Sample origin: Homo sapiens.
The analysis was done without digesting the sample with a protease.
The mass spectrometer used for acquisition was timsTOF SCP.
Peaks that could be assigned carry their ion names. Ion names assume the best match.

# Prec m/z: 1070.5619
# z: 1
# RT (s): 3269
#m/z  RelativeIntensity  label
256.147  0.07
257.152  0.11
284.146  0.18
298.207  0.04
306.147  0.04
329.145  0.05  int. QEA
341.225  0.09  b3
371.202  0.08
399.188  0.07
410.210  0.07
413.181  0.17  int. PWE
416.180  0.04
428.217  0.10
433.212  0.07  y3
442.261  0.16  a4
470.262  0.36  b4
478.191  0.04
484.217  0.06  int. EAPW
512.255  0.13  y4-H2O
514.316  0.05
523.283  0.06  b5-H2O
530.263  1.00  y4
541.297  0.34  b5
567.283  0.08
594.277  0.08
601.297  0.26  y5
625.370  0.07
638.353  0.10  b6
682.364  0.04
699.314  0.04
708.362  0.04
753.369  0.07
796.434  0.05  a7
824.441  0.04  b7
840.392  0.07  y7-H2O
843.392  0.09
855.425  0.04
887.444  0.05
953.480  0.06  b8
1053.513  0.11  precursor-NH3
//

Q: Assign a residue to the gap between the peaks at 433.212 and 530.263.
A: Peak-to-peak difference 97.051; matches proline (P), residue mass 97.053.

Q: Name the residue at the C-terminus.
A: V = valine.

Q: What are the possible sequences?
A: VLQEAPWEV 0.99